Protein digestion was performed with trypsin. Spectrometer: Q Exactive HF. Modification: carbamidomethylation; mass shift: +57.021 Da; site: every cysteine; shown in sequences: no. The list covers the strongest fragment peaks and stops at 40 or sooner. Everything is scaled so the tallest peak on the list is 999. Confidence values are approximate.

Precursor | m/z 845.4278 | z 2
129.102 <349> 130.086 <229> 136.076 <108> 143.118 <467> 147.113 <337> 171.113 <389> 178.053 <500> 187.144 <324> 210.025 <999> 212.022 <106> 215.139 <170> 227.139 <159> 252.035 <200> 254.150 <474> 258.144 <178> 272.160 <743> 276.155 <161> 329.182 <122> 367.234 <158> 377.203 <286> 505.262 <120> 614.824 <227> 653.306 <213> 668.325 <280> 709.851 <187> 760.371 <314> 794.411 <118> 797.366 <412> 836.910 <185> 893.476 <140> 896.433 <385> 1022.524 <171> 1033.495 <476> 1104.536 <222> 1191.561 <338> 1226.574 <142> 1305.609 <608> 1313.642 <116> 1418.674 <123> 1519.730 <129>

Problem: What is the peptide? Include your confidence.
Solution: GITINSAHVEYQTEK
ID confidence: firm, 99%
Could also be: -

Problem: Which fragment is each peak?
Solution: 129.10 is y1-18, 130.09 is y1-17, 136.08 is imm. Y, 143.12 is a2, 147.11 is y1, 171.11 is b2, 187.14 is internal IT-28, 215.14 is internal IT, 254.15 is b3-18, 258.14 is y2-18, 272.16 is b3, 276.16 is y2, 329.18 is internal TIN, 367.23 is b4-18, 377.20 is y3, 505.26 is y4, 653.31 is y11(2+), 668.33 is y5, 709.85 is y12(2+), 760.37 is y13(2+), 794.41 is b8, 797.37 is y6, 836.91 is prec-17(2+), 893.48 is b9, 896.43 is y7, 1022.52 is b10, 1033.50 is y8, 1104.54 is y9, 1191.56 is y10, 1305.61 is y11, 1313.64 is b12, 1418.67 is y12, 1519.73 is y13

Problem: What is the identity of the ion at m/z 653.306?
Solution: The peak at m/z 653.306 is the ion y11(2+), which here means the last 11 residues (NSAHVEYQTEK), charge 2+.

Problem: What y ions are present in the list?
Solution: y1, y2, y3, y4, y5, y6, y7, y8, y9, y10, y11, y12 and y13.